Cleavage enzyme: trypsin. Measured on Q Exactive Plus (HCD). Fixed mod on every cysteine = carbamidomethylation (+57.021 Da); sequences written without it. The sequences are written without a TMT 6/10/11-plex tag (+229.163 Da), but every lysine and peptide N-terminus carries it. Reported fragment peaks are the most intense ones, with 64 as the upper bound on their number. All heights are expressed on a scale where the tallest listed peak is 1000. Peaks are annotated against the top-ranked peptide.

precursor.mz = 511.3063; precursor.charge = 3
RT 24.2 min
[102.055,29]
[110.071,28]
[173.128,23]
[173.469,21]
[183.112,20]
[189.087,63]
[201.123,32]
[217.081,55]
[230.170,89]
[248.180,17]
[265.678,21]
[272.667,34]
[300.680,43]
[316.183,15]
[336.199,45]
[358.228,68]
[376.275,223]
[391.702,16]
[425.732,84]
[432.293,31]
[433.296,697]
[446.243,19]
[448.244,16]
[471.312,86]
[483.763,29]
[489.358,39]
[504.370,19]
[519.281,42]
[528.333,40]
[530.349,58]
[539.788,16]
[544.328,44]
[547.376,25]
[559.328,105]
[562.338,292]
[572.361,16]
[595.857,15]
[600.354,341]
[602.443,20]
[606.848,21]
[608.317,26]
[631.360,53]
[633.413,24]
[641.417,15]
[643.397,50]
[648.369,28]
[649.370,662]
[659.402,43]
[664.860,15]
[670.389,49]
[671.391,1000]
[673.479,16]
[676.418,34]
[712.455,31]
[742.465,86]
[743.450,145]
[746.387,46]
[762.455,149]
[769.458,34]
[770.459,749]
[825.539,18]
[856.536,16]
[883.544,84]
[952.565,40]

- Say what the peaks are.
  671.391 (b4); 770.459 (b5); 433.296 (y2); 649.370 (y4); 600.354 (b3); 562.338 (y3); 376.275 (y1); 762.455 (y5); 230.170 (intact tag); 471.312 (b2); 742.465 (a5); 883.544 (b6); 358.228 (b1); 189.087 (int. SE-CO); 217.081 (int. SE); 631.360 (y4-H2O); 643.397 (a4); 544.328 (y3-H2O); 952.565 (b7-H2O); 272.667 (y3-H2O++); 201.123 (int. LS); 102.055 (imm. E); 173.128 (int. LS-CO); 183.112 (int. LS-H2O); 572.361 (a3); 316.183 (y4-H2O++)

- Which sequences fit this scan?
  1) QLEAVLSEGK	0.99

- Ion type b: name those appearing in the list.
  b1, b2, b3, b4, b5 and b6.

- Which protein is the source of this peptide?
  RNB domain-containing protein (CTHT_0027950, G0S7F4, Chaetomium thermophilum), residues 1056 to 1065.

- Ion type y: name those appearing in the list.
  y1, y2, y3, y4 and y5.